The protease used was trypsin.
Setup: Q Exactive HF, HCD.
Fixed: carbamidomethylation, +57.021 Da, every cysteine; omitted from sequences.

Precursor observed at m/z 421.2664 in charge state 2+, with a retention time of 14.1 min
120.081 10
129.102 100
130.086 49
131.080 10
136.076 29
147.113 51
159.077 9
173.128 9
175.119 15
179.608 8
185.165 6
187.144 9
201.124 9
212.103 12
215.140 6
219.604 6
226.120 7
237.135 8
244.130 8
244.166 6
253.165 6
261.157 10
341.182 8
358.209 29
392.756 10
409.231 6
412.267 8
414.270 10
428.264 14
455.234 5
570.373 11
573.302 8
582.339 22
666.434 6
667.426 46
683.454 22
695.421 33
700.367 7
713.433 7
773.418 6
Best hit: GTIRPGLK
Assignment confidence: secure, 99%
Also possible: none found
PTMs: none | Monoisotopic mass: 840.5181 Da | Precursor error: +0.1 ppm | Explained intensity: 66% | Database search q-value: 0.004 | Precursor neutral mass: 840.518 Da | Residues whose order the peaks leave open: P5-G6
Marked peaks:
120.081 10 ?
129.102 100 y1-H2O
130.086 49 y1-NH3
131.080 10 a2
136.076 29 ?
147.113 51 y1
159.077 9 b2
173.128 9 ?
175.119 15 ?
179.608 8 ?
185.165 6 ?
187.144 9 int. TI-CO
201.124 9 ?
212.103 12 ?
215.140 6 int. TI
219.604 6 ?
226.120 7 ?
237.135 8 ?
244.130 8 ?
244.166 6 a3
253.165 6 ?
261.157 10 ?
341.182 8 ?
358.209 29 ?
392.756 10 y7(2+)
409.231 6 ?
412.267 8 p-H2O(2+)
414.270 10 y4
428.264 14 b4
455.234 5 ?
570.373 11 y5
573.302 8 ?
582.339 22 b6
666.434 6 y6-NH3
667.426 46 a7
683.454 22 y6
695.421 33 b7
700.367 7 ?
713.433 7 ?
773.418 6 ?